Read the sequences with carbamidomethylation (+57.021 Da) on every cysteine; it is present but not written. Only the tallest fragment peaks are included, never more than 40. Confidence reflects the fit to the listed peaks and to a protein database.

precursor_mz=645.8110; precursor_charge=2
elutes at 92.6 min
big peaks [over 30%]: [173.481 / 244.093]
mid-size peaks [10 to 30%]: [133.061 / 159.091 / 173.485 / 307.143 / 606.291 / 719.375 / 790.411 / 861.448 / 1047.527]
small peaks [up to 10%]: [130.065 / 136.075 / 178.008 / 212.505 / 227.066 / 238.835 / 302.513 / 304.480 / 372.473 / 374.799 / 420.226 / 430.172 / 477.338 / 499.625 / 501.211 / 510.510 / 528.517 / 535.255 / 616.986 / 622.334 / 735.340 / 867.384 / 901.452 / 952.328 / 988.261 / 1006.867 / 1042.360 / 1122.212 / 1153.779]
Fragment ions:
ion	m/z
immonium W	159.091
b2-17	227.066
b2	244.093
y2	307.143
y3	420.226
b3	430.172
b4	501.211
y4	535.255
y5	606.291
y6	719.375
y7	790.411
y8	861.448
y9	1047.527
Leading candidate: DQWAAIADLCK - 99%
Elemental formula: C56H87N15O18S
Theoretical neutral mass: 1289.6074 Da
Error: +0.0 ppm
Backbone bonds with an ion: 8 of 10
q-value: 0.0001
Source protein: Aspartate aminotransferase (CHLRE_02g097900v5, A8I263)
Species: Chlamydomonas reinhardtii
Observed mass: 1289.607 Da
Order not fixed by the main ion series: D1-Q2, C10-K11

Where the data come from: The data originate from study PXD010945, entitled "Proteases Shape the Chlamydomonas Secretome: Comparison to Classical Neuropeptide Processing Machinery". This one is from Chlamydomonas reinhardtii. The sample: material: soluble secretome of mating gametes; extract: SDS-PAGE gel slice, tryptic digest. Protease: trypsin. The mass spectrometer used was Orbitrap Fusion, with HCD as the fragmentation method.